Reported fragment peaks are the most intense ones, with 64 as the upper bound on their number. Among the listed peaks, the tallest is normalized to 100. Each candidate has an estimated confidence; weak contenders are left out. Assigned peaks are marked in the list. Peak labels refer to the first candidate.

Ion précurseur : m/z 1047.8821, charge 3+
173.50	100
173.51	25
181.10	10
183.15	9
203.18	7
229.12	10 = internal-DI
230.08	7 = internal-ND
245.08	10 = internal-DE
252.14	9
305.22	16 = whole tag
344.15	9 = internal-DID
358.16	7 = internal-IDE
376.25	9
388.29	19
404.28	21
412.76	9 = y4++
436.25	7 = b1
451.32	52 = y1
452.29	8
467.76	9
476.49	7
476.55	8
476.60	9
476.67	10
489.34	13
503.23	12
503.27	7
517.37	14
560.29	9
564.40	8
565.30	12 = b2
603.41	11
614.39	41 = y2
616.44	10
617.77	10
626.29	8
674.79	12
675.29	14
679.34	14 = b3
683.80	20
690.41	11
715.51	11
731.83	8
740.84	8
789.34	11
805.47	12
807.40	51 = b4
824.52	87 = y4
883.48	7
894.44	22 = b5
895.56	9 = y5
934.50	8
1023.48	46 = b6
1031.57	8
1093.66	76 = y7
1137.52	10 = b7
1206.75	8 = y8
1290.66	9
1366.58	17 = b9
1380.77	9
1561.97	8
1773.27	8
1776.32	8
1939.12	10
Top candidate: [TMTpro]-MENQSENNDIDEVIIPTAPLYK[TMTpro] (prob. 0.99)
Monoisotopic mass: 3140.6197 Da; Share of listed intensity explained: 49%; Species: Mus musculus

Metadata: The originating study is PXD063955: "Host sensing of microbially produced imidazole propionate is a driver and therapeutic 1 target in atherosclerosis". The sample was prepared from Mus musculus. Proteins were proteolysed with trypsin. Acquisition: HCD on Orbitrap Fusion.